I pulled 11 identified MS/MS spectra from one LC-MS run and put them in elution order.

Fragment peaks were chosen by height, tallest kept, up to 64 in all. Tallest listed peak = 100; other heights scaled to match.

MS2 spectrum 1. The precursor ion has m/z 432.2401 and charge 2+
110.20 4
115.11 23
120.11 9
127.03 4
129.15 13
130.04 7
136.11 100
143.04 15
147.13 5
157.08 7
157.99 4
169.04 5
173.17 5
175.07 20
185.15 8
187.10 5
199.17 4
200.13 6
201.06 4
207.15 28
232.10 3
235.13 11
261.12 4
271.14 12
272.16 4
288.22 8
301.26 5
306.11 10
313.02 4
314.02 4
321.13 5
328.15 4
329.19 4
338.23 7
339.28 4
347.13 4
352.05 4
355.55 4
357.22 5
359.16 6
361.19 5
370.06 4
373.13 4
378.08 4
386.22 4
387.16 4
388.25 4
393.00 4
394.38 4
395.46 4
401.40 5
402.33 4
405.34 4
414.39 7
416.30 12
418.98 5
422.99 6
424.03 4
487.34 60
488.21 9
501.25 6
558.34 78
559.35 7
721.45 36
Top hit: AAYAAQIR (near certain, 99%)
Peak identities:
115.11  a2
136.11  imm(Y)
143.04  b2
157.08  y1-H2O
175.07  y1
271.14  y2-NH3
288.22  y2
306.11  b3
359.16  b4-H2O
416.30  y3
487.34  y4
488.21  y4 M+1
558.34  y5
721.45  y6

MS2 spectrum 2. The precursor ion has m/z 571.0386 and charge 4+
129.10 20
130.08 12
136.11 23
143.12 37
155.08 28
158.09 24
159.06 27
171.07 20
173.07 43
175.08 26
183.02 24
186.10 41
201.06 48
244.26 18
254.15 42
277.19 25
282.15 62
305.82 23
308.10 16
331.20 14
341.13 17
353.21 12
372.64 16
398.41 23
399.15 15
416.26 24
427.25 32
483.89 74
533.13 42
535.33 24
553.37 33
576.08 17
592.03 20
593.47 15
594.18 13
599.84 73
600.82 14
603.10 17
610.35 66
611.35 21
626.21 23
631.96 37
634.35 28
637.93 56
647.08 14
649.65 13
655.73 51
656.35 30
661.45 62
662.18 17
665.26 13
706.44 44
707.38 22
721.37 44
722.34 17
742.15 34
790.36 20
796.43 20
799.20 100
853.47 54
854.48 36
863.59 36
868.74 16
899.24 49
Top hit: EAVANAENATKTDIGWGHQIR (near certain, 99%)
Peak identities:
158.09  y1-NH3
159.06  imm(W)
173.07  a2
175.08  y1
201.06  b2
277.19  y4 2+
282.15  b3-H2O
305.82  y5 2+
353.21  b4-H2O
416.26  y3
427.25  y7 2+
483.89  y8 2+
533.13  y14 3+
535.33  y4-H2O
553.37  y4
592.03  y10 2+ or b12-H2O 2+
599.84  y16 3+
610.35  y5
611.35  y5 M+1
637.93  y17 3+
655.73  y11 2+
661.45  y18 3+
706.44  y12 2+
742.15  y13 2+
796.43  y6
799.20  y14 2+
853.47  y7
854.48  y7 M+1
863.59  y15 2+
899.24  y16 2+

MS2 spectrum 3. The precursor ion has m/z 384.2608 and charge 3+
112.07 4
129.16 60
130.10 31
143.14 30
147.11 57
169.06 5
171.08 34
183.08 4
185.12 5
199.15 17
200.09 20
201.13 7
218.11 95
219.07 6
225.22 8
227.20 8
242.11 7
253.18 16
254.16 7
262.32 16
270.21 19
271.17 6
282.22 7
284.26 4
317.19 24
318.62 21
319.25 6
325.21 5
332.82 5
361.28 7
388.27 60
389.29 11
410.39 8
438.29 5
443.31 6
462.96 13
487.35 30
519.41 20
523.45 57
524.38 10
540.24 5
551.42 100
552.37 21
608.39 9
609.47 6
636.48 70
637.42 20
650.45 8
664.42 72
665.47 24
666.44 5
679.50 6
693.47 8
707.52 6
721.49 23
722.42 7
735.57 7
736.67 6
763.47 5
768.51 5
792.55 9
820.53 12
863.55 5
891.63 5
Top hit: LLRPALVAVAK (near certain, 99%)
Peak identities:
129.16  y1-H2O
147.11  y1
199.15  a2
200.09  y2-H2O
218.11  y2
227.20  b2
317.19  y3
332.82  b6 2+
388.27  y4
389.29  y4 M+1
462.96  y9 2+
487.35  y5
519.41  y10 2+
551.42  b5
552.37  b5 M+1
664.42  b6
665.47  b6 M+1
763.47  b7
768.51  y8

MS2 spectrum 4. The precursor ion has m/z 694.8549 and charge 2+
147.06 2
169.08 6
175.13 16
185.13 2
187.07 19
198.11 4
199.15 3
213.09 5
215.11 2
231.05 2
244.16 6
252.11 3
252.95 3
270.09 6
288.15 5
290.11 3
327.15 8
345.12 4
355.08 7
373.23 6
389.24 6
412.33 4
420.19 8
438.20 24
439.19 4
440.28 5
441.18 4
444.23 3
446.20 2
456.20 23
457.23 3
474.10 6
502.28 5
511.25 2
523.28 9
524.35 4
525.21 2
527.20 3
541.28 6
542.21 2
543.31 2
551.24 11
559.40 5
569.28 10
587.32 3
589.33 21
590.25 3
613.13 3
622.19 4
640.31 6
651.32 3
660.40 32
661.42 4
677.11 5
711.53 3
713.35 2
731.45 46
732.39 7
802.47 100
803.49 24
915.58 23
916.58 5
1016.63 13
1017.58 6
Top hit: EGGETIAAASLVDR (near certain, 99%)
Peak identities:
169.08  b2-H2O
175.13  y1
187.07  b2
244.16  b3
290.11  y2
345.12  a4
355.08  b4-H2O
373.23  b4
389.24  y3
446.20  a5
456.20  b5-H2O
502.28  y4
559.40  a6
569.28  b6-H2O
587.32  b6
589.33  y5
590.25  y5 M+1
640.31  b7-H2O
660.40  y6
661.42  y6 M+1
713.35  y7-H2O
731.45  y7
732.39  y7 M+1
802.47  y8
803.49  y8 M+1
915.58  y9
916.58  y9 M+1
1016.63  y10
1017.58  y10 M+1

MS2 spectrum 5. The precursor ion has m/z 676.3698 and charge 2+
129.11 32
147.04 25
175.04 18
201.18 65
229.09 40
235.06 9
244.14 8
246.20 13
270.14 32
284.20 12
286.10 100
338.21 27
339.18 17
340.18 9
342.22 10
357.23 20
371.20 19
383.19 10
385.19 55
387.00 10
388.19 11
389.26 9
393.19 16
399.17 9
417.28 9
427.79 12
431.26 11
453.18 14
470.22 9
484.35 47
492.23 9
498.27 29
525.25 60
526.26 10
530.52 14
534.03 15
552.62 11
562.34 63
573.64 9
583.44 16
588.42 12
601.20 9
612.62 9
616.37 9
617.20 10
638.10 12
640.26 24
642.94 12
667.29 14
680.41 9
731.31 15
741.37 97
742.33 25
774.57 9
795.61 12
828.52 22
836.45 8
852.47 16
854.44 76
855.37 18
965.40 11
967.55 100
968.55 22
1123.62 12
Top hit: DIGVLITDHNVR (near certain, 99%)
Peak identities:
175.04  y1
201.18  a2
229.09  b2
286.10  b3
357.23  a4
371.20  y3-NH3 or y6 2+
385.19  b4
388.19  y3
427.79  y7 2+
470.22  a5
484.35  y8 2+
498.27  b5
525.25  y4
526.26  y4 M+1
534.03  y9 2+
562.34  y10 2+
640.26  y5
667.29  parent-H2O 2+
741.37  y6
742.33  y6 M+1
836.45  y7-H2O
854.44  y7
855.37  y7 M+1
967.55  y8
968.55  y8 M+1
1123.62  y10

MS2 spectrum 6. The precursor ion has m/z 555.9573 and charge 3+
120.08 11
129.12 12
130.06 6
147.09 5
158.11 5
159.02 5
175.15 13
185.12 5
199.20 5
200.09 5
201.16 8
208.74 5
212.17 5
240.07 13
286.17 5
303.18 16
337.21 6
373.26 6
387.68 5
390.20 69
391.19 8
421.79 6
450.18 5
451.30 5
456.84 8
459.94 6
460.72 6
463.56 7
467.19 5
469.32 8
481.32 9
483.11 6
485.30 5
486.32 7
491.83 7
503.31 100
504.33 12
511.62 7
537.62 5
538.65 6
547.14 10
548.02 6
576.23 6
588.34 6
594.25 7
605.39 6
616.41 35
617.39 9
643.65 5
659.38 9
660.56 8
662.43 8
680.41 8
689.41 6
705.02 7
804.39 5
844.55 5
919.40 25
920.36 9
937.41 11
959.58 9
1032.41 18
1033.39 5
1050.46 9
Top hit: EQAQHIDDIILSGAR (near certain, 99%)
Peak identities:
158.11  y1-NH3
175.15  y1
240.07  b2-H2O
286.17  y3-NH3
303.18  y3
390.20  y4
391.19  y4 M+1
469.32  b8 2+
485.30  y5-H2O
486.32  y5-NH3
503.31  y5
504.33  y5 M+1
576.23  b5-H2O
594.25  b5
605.39  y11 2+
616.41  y6
617.39  y6 M+1
689.41  b6-H2O
705.02  y13 2+
804.39  b7-H2O
844.55  y8
919.40  b8-H2O
920.36  b8-H2O M+1
937.41  b8
959.58  y9
1032.41  b9-H2O
1033.39  b9-H2O M+1
1050.46  b9

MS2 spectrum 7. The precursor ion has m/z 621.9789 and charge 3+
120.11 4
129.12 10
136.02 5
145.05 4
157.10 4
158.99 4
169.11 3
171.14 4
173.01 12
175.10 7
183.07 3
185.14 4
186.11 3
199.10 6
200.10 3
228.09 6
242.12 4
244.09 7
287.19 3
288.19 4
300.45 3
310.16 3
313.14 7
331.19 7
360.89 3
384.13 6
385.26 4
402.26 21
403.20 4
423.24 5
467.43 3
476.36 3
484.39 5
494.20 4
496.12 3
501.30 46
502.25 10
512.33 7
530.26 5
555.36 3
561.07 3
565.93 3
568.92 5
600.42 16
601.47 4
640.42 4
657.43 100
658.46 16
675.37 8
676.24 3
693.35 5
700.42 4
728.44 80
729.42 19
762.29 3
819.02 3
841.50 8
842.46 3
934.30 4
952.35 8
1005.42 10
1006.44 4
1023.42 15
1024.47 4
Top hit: DGASAQYGSDAIAGVVNLR (near certain, 99%)
Peak identities:
136.02  imm(Y)
145.05  a2
157.10  y1-H2O
173.01  b2
175.10  y1
244.09  b3
288.19  y2
313.14  b4-H2O
331.19  b4
402.26  y3
403.20  y3 M+1
501.30  y4
530.26  b6
600.42  y5
601.47  y5 M+1
640.42  y6-NH3
657.43  y6
658.46  y6 M+1
693.35  b7
728.44  y7
729.42  y7 M+1
841.50  y8
842.46  y8 M+1
952.35  b10
1005.42  b11-H2O
1006.44  b11-H2O M+1
1023.42  b11
1024.47  b11 M+1

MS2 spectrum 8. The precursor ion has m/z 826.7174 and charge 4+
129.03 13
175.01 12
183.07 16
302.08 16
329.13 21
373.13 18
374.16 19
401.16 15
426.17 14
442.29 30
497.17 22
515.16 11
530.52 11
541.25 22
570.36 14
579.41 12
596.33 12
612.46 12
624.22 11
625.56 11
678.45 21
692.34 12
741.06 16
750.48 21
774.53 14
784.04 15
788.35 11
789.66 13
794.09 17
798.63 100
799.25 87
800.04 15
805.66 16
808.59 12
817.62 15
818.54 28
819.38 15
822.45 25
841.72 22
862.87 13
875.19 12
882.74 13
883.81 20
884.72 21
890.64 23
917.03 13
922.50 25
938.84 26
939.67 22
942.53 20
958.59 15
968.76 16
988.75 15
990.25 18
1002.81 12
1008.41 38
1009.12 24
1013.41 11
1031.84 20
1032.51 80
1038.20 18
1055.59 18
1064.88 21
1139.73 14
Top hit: LPAGTVDTLVRPENKDKLTSILTYHVIPGR (near certain, 99%)
Peak identities:
175.01  y1
183.07  a2
329.13  y3
442.29  y4
541.25  y5
678.45  y6
942.53  y8
1008.41  y27 3+
1055.59  y9

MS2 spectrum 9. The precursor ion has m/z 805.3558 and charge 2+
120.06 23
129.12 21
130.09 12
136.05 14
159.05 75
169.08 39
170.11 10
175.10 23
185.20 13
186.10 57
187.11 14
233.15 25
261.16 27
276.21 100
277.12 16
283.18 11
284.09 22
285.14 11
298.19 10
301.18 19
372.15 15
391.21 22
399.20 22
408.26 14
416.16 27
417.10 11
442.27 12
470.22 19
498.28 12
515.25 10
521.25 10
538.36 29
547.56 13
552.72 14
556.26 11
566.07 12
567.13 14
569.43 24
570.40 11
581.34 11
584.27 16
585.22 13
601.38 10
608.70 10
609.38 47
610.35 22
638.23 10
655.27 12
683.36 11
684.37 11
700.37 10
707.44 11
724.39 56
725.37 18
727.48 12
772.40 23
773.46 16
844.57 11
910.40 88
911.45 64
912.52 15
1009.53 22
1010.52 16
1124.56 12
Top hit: GQWNDVWDAFDTR (near certain, 99%)
Peak identities:
120.06  imm(F)
159.05  imm(W)
169.08  b2-NH3
175.10  y1
186.10  b2
276.21  y2
372.15  b3
391.21  y3
521.25  y4-NH3
538.36  y4
584.27  b5-NH3
601.38  b5
609.38  y5
610.35  y5 M+1
683.36  b6-NH3
700.37  b6
724.39  y6
725.37  y6 M+1
910.40  y7
911.45  y7 M+1
1009.53  y8
1010.52  y8 M+1
1124.56  y9

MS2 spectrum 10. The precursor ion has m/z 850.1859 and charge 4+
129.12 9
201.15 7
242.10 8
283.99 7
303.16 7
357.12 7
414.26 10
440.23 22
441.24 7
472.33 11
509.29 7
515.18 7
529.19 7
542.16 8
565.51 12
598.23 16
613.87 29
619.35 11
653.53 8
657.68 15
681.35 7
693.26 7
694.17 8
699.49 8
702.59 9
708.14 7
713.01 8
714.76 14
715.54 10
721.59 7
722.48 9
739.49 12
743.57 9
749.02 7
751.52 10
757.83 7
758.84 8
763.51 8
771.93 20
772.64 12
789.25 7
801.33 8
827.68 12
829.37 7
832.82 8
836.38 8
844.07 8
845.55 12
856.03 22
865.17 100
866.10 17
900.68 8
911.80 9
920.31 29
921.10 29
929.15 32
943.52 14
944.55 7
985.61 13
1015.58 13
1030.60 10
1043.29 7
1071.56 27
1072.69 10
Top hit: MKLNQLTADIQGDIQGEGGDALVSGFAIDHRK (near certain, 99%)
Peak identities:
129.12  y1-H2O
242.10  b2-H2O
303.16  y2
440.23  y3
441.24  y3 M+1
472.33  y8 2+
722.48  y6-NH3
739.49  y6
743.57  y14 2+
829.37  b7
836.38  y16 2+
865.17  y17 2+
900.68  b8
929.15  y18 2+
943.52  y8
944.55  y8 M+1
985.61  y19 2+ or b19 2+
1015.58  b9
1030.60  y9
1071.56  y21 2+

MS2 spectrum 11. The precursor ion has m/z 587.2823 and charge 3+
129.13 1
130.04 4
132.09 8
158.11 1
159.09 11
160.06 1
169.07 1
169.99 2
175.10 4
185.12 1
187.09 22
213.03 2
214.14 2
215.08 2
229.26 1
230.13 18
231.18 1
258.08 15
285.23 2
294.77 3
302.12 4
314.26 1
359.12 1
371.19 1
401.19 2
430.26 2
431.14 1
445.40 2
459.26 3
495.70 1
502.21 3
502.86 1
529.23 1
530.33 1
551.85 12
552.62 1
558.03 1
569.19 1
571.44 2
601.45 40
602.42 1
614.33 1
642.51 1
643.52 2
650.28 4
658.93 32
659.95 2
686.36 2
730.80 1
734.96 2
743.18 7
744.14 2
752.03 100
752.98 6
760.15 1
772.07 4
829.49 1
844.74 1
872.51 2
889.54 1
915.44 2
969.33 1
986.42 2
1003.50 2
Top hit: AWWDVVNWDEAGRR (near certain, 99%)
Peak identities:
159.09  imm(W)
175.10  y1
230.13  a2 or y4 2+
258.08  b2
294.77  y5 2+
459.26  y4
502.21  y8 2+
551.85  y9 2+
601.45  y10 2+
658.93  y11 2+
686.36  y6-NH3
752.03  y12 2+
986.42  y8-NH3

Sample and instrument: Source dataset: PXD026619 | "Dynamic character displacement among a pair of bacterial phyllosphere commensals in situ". Species listed for the study: Rhizobium sp. Leaf68 and Sphingomonas sp. Leaf257. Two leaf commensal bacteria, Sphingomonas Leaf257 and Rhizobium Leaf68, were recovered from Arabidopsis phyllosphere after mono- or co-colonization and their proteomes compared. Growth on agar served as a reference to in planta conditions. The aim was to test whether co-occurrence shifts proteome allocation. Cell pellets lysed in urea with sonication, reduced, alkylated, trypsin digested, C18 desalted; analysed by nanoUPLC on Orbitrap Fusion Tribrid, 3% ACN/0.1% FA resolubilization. Proteolysis was carried out with trypsin. The mass spectrometer used was Orbitrap Fusion, with HCD as the fragmentation method. Fragment m/z values are accurate only to about 0.5.